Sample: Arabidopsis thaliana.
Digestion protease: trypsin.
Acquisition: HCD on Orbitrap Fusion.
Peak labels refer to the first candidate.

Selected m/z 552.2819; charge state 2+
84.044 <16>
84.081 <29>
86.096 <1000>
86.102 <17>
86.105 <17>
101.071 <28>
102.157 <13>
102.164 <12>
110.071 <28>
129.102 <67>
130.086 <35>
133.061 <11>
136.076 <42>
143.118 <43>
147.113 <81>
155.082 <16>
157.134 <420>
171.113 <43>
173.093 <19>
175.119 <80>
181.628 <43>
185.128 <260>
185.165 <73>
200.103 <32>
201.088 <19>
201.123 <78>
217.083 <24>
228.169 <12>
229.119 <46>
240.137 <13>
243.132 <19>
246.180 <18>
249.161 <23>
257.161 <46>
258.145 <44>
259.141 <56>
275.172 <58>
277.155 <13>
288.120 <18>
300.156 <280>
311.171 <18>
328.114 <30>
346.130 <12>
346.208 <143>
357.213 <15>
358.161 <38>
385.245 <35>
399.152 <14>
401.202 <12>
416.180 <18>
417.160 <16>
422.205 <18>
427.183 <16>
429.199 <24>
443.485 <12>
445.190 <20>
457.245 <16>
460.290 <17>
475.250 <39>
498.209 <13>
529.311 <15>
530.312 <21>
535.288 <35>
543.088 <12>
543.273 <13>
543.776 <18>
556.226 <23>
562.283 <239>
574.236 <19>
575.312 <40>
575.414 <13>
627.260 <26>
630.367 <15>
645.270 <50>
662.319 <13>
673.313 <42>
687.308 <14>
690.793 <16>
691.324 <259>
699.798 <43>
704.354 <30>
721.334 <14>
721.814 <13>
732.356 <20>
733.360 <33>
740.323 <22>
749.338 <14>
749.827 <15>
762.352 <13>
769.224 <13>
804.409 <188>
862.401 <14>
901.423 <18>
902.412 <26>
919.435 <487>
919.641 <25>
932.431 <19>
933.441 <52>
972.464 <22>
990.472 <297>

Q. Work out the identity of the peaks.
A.
y1: 147.113
y2: 275.172
y3: 346.208
y4: 475.250
y5: 562.283
y6: 691.324
y7: 804.409
y8: 919.435
y9: 990.472
b2: 185.128
b3: 300.156
y1-H2O: 129.102
y1-NH3: 130.086
y2-H2O: 257.161
y2-NH3: 258.145
y4-H2O: 457.245
y6-H2O: 673.313
y8-H2O: 901.423
y8-NH3: 902.412
y9-H2O: 972.464
a2: 157.134
precursor-H2O^2: 543.273
internal-EA-CO: 173.093
internal-AQ: 200.103
internal-EA: 201.088
internal-DL-CO: 201.123
internal-ES: 217.083
internal-DL: 229.119
internal-LE: 243.132
internal-SEA: 288.120
internal-DLE: 358.161
internal-SEAQ: 416.180
internal-ESEA: 417.160
internal-ADLE: 429.199
internal-DLES: 445.190
imm. E-H2O: 84.044
imm. K-NH3: 84.081
imm. L/I: 86.096
imm. Q: 101.071
precursor-H2O^2+i: 543.776

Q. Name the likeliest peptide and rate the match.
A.
1) IADLESEAQK (99%)

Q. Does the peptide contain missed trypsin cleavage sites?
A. Zero missed sites.

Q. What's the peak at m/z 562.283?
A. mz=562.283; ion=y5; description=the last 5 residues (SEAQK), charge 1+

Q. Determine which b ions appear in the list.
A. b2 and b3.

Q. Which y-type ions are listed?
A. y1, y2, y3, y4, y5, y6, y7, y8 and y9.